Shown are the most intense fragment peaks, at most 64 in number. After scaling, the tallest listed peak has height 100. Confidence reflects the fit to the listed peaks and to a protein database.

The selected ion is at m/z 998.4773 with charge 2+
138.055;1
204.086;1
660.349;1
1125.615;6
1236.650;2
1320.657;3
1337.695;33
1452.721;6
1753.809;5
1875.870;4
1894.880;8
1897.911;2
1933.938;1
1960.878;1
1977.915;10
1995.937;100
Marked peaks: 1125.615 -> y9, 1337.695 -> y11, 1452.721 -> y12, 1753.809 -> y15, 1320.657 -> y11-NH3, 660.349 -> y11-H2O²⁺, 1995.937 -> prec
Candidate: LEGEDDPDRSMKLSFRT
Estimated probability: 0.90
PTMs: none; Formula: C83H134N24O31S; Precursor error: +1.6 ppm; Explained intensity: 83%; Source protein: Chromogranin-A (Chga, P26339); Location: 374-390; Protein's organism: Mus musculus; Measured neutral mass: 1994.940 Da; Order taken from the database: L1-E2, G3-D5, P7-D8, R9-T17

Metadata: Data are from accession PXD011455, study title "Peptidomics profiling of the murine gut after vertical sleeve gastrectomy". The sample originates from Mus musculus. Sample conditions: extract: 80% acetonitrile supernatant, HLB solid phase extraction, reduced and alkylated peptides. The peptides were measured without protease digestion. Data were collected on Q Exactive.